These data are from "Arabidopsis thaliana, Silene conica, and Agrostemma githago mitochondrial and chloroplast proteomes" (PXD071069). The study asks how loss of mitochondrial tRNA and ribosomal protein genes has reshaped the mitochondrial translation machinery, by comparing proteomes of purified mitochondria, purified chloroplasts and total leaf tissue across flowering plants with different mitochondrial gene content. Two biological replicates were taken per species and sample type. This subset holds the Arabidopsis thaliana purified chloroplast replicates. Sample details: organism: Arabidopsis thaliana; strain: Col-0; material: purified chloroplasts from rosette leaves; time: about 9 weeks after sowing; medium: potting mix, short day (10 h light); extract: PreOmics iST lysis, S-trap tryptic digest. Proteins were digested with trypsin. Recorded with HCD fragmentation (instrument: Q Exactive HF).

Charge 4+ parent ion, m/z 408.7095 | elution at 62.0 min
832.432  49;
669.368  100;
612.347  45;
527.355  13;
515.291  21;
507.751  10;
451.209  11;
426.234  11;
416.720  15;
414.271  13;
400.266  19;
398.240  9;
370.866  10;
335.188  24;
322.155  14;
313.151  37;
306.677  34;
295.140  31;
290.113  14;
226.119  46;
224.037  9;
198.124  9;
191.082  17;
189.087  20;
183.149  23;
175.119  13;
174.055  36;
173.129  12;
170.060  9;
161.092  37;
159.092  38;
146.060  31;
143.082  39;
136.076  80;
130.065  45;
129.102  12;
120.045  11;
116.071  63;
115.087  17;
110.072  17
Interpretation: STPQSIWYGPDRPK, 0.90
Measured neutral mass: 1630.809 Da | Order taken from the database: S1-T2, P3-W7, R12-K14
Fragment ions: y1-H2O at 129.102; Imm-Y at 136.076; Imm-W at 159.092; a2 at 161.092; b2 at 189.087; int(PQ-CO) at 198.124; int(PQ) at 226.119; int(PQS-H2O) at 295.140; y5(2+) at 306.677; int(PQS) at 313.151; y6(2+) at 335.188; y3 at 400.266; y7(2+) at 416.720; int(PQSI) at 426.234; y4 at 515.291; y5 at 612.347; y6 at 669.368; y7 at 832.432